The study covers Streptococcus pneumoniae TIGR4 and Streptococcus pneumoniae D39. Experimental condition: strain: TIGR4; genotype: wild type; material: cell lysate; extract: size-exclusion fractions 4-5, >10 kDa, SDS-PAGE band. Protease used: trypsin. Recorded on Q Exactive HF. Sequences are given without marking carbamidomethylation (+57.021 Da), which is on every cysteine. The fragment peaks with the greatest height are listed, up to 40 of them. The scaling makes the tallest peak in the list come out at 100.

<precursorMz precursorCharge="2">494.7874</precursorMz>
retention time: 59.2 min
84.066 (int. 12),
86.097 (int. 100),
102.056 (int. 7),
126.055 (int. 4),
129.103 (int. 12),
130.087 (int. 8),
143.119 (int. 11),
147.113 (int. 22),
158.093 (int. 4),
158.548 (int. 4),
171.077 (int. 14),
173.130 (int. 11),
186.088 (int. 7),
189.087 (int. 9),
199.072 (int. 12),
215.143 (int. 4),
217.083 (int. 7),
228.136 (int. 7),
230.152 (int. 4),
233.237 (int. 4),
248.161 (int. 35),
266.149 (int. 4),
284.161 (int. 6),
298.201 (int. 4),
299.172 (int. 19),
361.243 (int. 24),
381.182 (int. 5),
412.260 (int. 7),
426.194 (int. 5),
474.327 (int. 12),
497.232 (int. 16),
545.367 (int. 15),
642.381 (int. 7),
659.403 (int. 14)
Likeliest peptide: ESINALLTK
P(correct): 0.99
Modified residues: none
Elemental formula: C43H77N11O15
Precursor mass error: +0.2 ppm
Share of listed intensity explained: 79%
Cleavages seen: 7 of 8
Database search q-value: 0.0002
Protein's organism: Streptococcus pneumoniae
Neutral mass: 987.560 Da
Order taken from the database: E1-S2
Annotation:
imm L/I 86.097
a1 102.056
y1-H2O 129.103
y1-NH3 130.087
y1 147.113
int(NA-CO) 158.093
int(NA) 186.088
a2 189.087
b2-H2O 199.072
b2 217.083
int(IN) 228.136
y2-H2O 230.152
y2 248.161
int(INA) 299.172
y3 361.243
b4-H2O 426.194
y4 474.327
b5-H2O 497.232
y5 545.367
y6-NH3 642.381
y6 659.403